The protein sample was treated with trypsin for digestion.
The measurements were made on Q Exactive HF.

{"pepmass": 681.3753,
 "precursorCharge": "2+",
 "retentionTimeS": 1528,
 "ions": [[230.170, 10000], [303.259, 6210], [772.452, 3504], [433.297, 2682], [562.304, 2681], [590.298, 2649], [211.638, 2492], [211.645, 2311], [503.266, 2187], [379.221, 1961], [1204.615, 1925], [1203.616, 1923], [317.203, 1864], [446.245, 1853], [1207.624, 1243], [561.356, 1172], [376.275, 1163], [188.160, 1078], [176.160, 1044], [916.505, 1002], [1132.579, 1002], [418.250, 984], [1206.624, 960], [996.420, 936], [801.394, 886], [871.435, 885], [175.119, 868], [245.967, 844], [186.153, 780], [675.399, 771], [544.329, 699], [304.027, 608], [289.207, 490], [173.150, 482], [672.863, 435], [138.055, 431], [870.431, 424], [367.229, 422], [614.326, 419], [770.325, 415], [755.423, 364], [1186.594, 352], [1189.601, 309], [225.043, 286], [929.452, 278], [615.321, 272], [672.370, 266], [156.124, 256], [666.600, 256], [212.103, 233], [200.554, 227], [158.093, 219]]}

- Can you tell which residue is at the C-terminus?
  Lysine, symbol K.

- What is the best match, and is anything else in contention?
  1. [TMT6plex]-SEGSPNQGK[TMT6plex] | 0.99

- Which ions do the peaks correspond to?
  230.170 intact tag | 289.207 a(1) | 317.203 b(1) | 376.275 y(1) | 418.250 a(2) | 433.297 y(2) | 446.245 b(2) | 503.266 b(3) | 544.329 y(3)-NH3 | 561.356 y(3) | 562.304 a(4) | 590.298 b(4) | 672.370 prec-H2O²⁺ | 672.863 prec-NH3²⁺ | 675.399 y(4) | 755.423 y(5)-NH3 | 772.452 y(5) | 801.394 b(6) | 916.505 y(7) | 929.452 b(7)

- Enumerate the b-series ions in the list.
  b1, b2, b3, b4, b6 and b7.

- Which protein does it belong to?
  Ribosome-binding protein 1 (Rrbp1, Q99PL5), residues 763 to 771.

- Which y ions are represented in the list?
  y1, y2, y3, y4, y5 and y7.